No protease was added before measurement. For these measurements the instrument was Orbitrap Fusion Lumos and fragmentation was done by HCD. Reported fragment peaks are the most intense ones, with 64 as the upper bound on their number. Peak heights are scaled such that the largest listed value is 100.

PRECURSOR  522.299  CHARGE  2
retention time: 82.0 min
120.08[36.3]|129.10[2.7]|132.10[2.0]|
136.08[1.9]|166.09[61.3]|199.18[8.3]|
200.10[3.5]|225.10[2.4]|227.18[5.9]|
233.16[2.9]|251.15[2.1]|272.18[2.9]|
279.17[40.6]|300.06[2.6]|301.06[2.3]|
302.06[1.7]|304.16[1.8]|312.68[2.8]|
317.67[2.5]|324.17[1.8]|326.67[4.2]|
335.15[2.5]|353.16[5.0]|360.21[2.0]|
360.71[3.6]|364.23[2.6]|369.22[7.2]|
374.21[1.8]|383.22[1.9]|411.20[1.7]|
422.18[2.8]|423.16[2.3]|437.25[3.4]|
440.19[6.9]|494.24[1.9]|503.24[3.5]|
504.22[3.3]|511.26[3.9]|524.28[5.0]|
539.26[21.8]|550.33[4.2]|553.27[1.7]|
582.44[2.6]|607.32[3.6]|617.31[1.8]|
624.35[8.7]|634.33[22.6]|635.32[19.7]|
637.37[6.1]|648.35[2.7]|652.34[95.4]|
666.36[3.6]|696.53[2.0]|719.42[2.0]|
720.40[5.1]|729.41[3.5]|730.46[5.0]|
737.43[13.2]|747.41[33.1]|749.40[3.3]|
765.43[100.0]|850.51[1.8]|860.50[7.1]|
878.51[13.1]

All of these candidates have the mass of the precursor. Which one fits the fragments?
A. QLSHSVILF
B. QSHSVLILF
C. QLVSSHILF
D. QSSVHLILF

Candidate B. b and y ion matches: 8 for A, 10 for B, 7 for C and 8 for D.

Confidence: 0.99
Annotated peaks: {"765.43": "b7+", "652.34": "b6+", "166.09": "y1+", "279.17": "y2+", "120.08": "F immonium", "747.41": "b7-H2O+", "634.33": "b6-H2O+", "539.26": "b5+", "635.32": "b6-NH3+", "737.43": "a7+", "878.51": "b8+", "624.35": "a6+", "199.18": "int. LI-CO", "860.50": "b8-H2O+", "440.19": "b4+", "227.18": "int. LI", "353.16": "b3+", "326.67": "b6++", "511.26": "a5+", "437.25": "int. HSVL", "422.18": "b4-H2O+", "335.15": "b3-H2O+", "317.67": "b6-H2O++", "225.10": "int. SH", "423.16": "b4-NH3+", "383.22": "b7++", "324.17": "int. HSV", "374.21": "b7-H2O++", "850.51": "a8+", "411.20": "int. SHSV"}